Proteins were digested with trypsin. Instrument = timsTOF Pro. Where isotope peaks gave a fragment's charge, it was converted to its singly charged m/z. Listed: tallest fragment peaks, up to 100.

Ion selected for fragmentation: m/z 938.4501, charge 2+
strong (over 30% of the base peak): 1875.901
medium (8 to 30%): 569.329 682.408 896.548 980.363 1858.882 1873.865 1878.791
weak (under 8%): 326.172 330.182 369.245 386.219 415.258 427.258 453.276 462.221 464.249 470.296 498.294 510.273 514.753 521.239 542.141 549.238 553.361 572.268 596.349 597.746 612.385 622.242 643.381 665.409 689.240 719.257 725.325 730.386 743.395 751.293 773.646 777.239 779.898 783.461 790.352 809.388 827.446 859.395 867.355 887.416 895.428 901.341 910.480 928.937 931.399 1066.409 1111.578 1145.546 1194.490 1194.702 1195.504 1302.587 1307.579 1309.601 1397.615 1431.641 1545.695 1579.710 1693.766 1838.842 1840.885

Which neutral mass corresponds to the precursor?
M = (m/z − 1.00728) × 2 = 1874.886 Da.

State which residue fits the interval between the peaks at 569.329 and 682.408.
It works out to 113.079, which fits leucine or isoleucine (L/I) (residue mass 113.084).

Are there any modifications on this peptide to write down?
Yes, hydroxyisobutyrylation on K8 and carbamidomethylation on C12.

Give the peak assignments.
y4+ (462.221); y5+ (622.242); y6+ (751.293); y8+ (980.363); y9+ (1194.490); y9++ (597.746); y10+ (1307.579); y12++ (725.325); b4+ (427.258); b5+ (498.294); b6+ (569.329); b7+ (682.408); b8+ (896.548); y12-H2O+ (1431.641); a5+ (470.296); parent+ (1875.901); y9+ isotope (1195.504)

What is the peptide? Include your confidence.
- LALEAAIK(hib)DNEC(cam)EEGK | 90%

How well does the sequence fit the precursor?
Theory gives m/z 938.4539; the error is then -4.0 ppm.

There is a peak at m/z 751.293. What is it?
It is y6+ at m/z 751.293: the last 6 residues (ECEEGK), charge 1+.